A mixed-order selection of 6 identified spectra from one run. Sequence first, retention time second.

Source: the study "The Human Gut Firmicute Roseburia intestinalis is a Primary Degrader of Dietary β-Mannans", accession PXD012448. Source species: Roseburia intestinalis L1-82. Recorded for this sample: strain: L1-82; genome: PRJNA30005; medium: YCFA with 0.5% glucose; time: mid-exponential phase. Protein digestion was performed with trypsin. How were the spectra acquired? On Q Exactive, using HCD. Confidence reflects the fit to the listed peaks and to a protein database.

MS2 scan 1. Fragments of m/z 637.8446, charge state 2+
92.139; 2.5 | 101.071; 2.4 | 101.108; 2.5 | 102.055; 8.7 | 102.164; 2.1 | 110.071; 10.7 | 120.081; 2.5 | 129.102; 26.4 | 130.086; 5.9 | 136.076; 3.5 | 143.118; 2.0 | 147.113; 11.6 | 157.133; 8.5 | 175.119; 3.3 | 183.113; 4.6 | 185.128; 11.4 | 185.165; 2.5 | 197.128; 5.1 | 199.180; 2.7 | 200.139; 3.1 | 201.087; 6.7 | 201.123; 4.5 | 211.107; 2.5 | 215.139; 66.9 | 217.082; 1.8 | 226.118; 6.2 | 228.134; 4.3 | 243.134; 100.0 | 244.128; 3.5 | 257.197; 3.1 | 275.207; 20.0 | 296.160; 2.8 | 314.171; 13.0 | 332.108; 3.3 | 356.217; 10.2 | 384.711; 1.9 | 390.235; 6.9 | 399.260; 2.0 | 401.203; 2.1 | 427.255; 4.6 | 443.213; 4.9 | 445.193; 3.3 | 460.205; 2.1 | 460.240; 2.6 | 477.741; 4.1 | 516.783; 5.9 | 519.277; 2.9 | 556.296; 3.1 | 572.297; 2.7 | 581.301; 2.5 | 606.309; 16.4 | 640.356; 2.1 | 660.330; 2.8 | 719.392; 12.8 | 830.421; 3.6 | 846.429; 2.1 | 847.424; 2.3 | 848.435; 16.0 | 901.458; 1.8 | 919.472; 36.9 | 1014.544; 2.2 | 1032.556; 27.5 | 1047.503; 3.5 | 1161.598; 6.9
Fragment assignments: {"147.11": "y1+", "275.21": "y2+", "390.24": "y3+", "519.28": "y4+", "606.31": "y5+", "719.39": "y6+", "848.44": "y7+", "919.47": "y8+", "460.24": "y8++", "1032.56": "y9+", "516.78": "y9++", "1161.60": "y10+", "581.30": "y10++", "243.13": "b2+", "356.22": "b3+", "427.26": "b4+", "556.30": "b5+", "129.10": "y1-H2O+", "130.09": "y1-NH3+", "257.20": "y2-H2O+", "830.42": "y7-H2O+", "901.46": "y8-H2O+", "1014.54": "y9-H2O+", "572.30": "y10-H2O++", "215.14": "a2+", "399.26": "a4+", "157.13": "IA-CO internal", "183.11": "IS-H2O internal", "185.13": "IA internal", "201.09": "AE internal", "201.12": "IS internal", "217.08": "SE internal", "244.13": "DK internal", "296.16": "EIA-H2O internal", "314.17": "EIA internal", "332.11": "SED internal", "401.20": "AEIS internal", "443.21": "EIAE internal", "445.19": "ISED internal", "460.21": "SEDK internal", "101.11": "immonium K", "102.06": "immonium E"}
First choice: IEIAEISEDKK
Estimated probability: 99%
tR = 18.8 min

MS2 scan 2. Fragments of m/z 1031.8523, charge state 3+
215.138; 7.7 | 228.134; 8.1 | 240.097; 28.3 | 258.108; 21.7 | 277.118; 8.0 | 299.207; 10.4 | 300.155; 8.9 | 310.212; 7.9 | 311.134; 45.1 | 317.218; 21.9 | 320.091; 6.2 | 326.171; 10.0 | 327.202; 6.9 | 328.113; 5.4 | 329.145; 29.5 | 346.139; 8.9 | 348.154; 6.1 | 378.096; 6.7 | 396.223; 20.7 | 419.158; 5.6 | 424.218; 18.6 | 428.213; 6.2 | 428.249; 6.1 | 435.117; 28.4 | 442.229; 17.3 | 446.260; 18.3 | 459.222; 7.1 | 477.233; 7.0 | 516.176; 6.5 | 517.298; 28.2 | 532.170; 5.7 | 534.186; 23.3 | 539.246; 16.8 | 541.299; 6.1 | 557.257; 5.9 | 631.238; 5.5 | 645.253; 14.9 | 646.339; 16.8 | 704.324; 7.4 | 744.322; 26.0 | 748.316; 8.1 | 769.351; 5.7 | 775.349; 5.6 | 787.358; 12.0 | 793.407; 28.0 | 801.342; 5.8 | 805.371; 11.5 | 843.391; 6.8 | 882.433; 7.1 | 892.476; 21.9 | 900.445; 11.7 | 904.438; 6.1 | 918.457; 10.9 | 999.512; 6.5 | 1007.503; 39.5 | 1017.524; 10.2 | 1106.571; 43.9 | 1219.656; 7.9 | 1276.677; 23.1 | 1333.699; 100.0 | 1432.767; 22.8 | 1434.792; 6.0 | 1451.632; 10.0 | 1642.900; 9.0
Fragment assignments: {"317.22": "y3+", "446.26": "y4+", "517.30": "y5+", "646.34": "y6+", "793.41": "y7+", "892.48": "y8+", "1007.50": "y9+", "1106.57": "y10+", "1219.66": "y11+", "1276.68": "y12+", "1333.70": "y13+", "1432.77": "y14+", "1642.90": "y16+", "258.11": "b2+", "329.15": "b3+", "442.23": "b4+", "557.26": "b5+", "704.32": "b6+", "805.37": "b7+", "918.46": "b8+", "1017.52": "b9+", "1451.63": "b13+", "299.21": "y3-H2O+", "428.25": "y4-H2O+", "240.10": "b2-H2O+", "311.13": "b3-H2O+", "424.22": "b4-H2O+", "539.25": "b5-H2O+", "787.36": "b7-H2O+", "900.45": "b8-H2O+", "999.51": "b9-H2O+", "215.14": "TI internal", "228.13": "GGI internal", "277.12": "FE internal", "300.16": "AID internal", "310.21": "PLV internal", "320.09": "GM[Oxidation]D internal", "326.17": "DPL internal", "327.20": "LVGG internal", "328.11": "DDP internal", "348.15": "FEA internal", "378.10": "M[Oxidation]DD internal", "419.16": "VGM[Oxidation]D internal", "428.21": "QAID internal", "435.12": "GM[Oxidation]DD internal", "477.23": "IDFT internal"}
First choice: EQAIDFTIVGM[Oxidation]DDPLVGGIVDVFEAEGLK
Estimated probability: 99%
tR = 80.9 min

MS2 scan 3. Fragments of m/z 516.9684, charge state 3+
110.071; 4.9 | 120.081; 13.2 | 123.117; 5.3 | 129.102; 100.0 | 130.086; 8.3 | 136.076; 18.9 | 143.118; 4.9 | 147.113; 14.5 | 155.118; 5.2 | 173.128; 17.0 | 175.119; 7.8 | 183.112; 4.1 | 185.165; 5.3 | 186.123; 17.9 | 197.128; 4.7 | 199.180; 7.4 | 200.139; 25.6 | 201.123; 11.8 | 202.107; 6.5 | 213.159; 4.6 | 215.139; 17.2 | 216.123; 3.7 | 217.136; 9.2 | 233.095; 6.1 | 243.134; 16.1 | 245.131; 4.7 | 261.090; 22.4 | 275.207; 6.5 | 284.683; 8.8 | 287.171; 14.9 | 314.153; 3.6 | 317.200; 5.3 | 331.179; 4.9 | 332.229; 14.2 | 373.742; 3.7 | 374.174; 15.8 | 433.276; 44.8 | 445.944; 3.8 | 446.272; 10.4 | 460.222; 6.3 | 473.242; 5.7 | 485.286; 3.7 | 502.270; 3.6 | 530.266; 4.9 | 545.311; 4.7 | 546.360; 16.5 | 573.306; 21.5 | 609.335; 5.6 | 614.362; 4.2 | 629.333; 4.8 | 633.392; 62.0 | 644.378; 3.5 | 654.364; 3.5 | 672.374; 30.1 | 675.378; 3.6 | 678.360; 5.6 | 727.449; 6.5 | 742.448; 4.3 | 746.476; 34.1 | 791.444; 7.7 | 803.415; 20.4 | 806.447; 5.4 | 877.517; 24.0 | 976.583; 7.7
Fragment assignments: {"147.11": "y1+", "275.21": "y2+", "332.23": "y3+", "433.28": "y4+", "546.36": "y5+", "633.39": "y6+", "317.20": "y6++", "746.48": "y7+", "373.74": "y7++", "877.52": "y8+", "976.58": "y9+", "675.38": "y12++", "200.14": "b2+", "331.18": "b3+", "460.22": "b4+", "573.31": "b5+", "672.37": "b6+", "803.42": "b7+", "502.27": "b9++", "609.34": "b11++", "129.10": "y1-H2O+", "130.09": "y1-NH3+", "183.11": "b2-NH3+", "314.15": "b3-NH3+", "654.36": "b6-H2O+", "629.33": "b12-NH3++", "545.31": "a5+", "644.38": "a6+", "173.13": "LS-CO internal", "185.17": "IV-CO internal", "186.12": "GK internal", "197.13": "IT-H2O internal", "201.12": "LS internal", "213.16": "IV internal", "215.14": "IT internal", "217.14": "ML-CO internal", "233.10": "ME-CO internal", "243.13": "EI internal", "245.13": "ML internal", "261.09": "ME internal", "287.17": "TGK internal", "374.17": "MEI internal", "473.24": "MEIV internal"}
First choice: AKMEIVMLSITGKK
Estimated probability: 99%
tR = 26.7 min

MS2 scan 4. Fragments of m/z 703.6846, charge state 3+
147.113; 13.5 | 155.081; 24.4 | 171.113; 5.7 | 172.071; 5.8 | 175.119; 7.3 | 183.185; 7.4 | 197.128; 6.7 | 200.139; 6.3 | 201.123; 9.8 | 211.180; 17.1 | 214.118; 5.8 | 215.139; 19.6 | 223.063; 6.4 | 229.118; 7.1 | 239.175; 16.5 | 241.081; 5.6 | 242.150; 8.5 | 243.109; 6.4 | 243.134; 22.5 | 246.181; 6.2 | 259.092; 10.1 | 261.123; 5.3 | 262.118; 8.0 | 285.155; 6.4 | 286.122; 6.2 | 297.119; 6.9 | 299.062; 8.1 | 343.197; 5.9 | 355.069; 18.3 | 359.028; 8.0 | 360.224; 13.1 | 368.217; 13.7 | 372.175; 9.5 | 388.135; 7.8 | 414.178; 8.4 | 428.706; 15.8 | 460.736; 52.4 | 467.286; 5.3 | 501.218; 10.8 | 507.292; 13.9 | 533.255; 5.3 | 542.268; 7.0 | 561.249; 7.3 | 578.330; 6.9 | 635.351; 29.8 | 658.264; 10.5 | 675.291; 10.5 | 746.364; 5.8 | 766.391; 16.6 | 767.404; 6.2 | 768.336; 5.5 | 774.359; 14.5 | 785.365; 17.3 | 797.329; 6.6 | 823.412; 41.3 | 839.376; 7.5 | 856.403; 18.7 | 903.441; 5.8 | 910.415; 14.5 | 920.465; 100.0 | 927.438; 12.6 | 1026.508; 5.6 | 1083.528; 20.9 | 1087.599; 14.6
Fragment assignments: {"147.11": "y1+", "246.18": "y2+", "360.22": "y3+", "507.29": "y4+", "578.33": "y5+", "635.35": "y6+", "766.39": "y7+", "823.41": "y8+", "920.47": "y9+", "460.74": "y9++", "1083.53": "y10+", "542.27": "y10++", "243.13": "b2+", "372.18": "b3+", "501.22": "b4+", "785.37": "b7+", "856.40": "b8+", "927.44": "b9+", "1026.51": "b10+", "343.20": "y3-NH3+", "903.44": "y9-NH3+", "768.34": "b7-NH3+", "839.38": "b8-NH3+", "910.42": "b9-NH3+", "215.14": "a2+", "155.08": "PG internal", "171.11": "LG internal", "172.07": "GN internal", "214.12": "NV internal", "241.08": "EE-H2O internal", "242.15": "AAV internal", "243.11": "GNA internal", "259.09": "EE internal", "261.12": "YP internal", "262.12": "FN internal", "285.16": "LGN internal", "286.12": "PGM internal", "388.14": "EEE internal", "414.18": "PGMGA internal", "561.25": "PGMGAF internal"}
First choice: IEEELGNAAVYPGMGAFNVK
Estimated probability: 99%
tR = 44.7 min

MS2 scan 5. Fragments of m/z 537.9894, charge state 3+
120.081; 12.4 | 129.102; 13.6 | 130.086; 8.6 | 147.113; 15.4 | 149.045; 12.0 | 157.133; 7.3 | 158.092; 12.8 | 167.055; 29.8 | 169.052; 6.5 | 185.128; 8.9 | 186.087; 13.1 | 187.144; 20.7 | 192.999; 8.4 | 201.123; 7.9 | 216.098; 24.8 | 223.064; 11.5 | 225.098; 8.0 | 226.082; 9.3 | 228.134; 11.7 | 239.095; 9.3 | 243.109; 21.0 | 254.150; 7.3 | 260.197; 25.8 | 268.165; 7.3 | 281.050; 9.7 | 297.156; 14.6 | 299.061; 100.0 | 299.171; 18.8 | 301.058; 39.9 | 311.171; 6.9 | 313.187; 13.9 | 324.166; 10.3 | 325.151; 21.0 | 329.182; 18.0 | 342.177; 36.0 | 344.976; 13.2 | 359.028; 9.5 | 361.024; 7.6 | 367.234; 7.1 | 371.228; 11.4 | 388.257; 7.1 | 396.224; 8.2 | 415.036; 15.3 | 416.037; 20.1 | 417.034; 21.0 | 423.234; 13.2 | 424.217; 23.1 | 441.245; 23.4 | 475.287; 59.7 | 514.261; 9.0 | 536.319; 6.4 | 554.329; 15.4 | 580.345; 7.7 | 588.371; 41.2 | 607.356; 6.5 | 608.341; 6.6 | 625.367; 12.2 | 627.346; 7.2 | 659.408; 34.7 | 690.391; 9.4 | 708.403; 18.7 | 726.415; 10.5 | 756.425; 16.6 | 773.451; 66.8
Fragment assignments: {"147.11": "y1+", "260.20": "y2+", "388.26": "y3+", "475.29": "y4+", "588.37": "y5+", "659.41": "y6+", "773.45": "y7+", "243.11": "b2+", "342.18": "b3+", "441.25": "b4+", "554.33": "b5+", "625.37": "b6+", "726.42": "b7+", "129.10": "y1-H2O+", "130.09": "y1-NH3+", "371.23": "y3-NH3+", "756.43": "y7-NH3+", "225.10": "b2-H2O+", "226.08": "b2-NH3+", "324.17": "b3-H2O+", "325.15": "b3-NH3+", "423.23": "b4-H2O+", "424.22": "b4-NH3+", "536.32": "b5-H2O+", "607.36": "b6-H2O+", "608.34": "b6-NH3+", "708.40": "b7-H2O+", "157.13": "LA-CO internal", "158.09": "NA-CO internal", "185.13": "LA internal", "186.09": "NA internal", "201.12": "LS internal", "216.10": "SQ internal", "228.13": "IN internal", "299.17": "INA internal", "311.17": "TIN-H2O internal", "313.19": "NVV internal", "329.18": "TIN internal"}
First choice: QNVVLATINALSQLK
Estimated probability: 99%
tR = 61.2 min

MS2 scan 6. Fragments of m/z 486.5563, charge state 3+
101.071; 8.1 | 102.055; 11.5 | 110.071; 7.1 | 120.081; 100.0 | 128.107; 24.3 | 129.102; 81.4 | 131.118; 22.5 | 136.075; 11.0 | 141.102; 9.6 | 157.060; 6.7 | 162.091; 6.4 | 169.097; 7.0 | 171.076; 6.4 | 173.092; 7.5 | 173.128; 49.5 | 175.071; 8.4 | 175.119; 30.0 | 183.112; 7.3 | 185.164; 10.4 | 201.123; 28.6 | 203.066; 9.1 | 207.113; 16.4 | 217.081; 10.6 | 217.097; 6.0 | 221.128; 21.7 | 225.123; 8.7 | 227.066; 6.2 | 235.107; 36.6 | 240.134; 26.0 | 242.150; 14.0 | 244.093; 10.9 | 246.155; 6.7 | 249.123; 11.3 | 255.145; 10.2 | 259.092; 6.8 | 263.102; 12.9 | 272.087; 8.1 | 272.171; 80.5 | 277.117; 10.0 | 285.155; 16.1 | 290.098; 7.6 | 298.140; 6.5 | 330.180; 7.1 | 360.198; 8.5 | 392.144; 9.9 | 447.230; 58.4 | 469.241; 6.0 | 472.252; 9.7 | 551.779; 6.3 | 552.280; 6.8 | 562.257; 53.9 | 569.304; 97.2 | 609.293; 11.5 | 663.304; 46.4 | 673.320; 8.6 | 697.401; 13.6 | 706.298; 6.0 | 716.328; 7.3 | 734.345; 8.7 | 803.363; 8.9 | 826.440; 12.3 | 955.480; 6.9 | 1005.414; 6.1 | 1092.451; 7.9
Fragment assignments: {"175.12": "y1+", "246.16": "y2+", "360.20": "y3+", "447.23": "y4+", "562.26": "y5+", "663.30": "y6+", "734.35": "y7+", "201.12": "b2+", "716.33": "y7-H2O+", "803.36": "y8-H2O+", "1005.41": "y10-H2O+", "1092.45": "y11-H2O+", "183.11": "b2-H2O+", "330.18": "b3-H2O+", "706.30": "b7-H2O+", "173.13": "a2+", "272.09": "SSD-H2O internal", "290.10": "SSD internal", "120.08": "immonium F"}
First choice: VTFSSDSATDSNAR
Estimated probability: 99%
tR = 15.3 min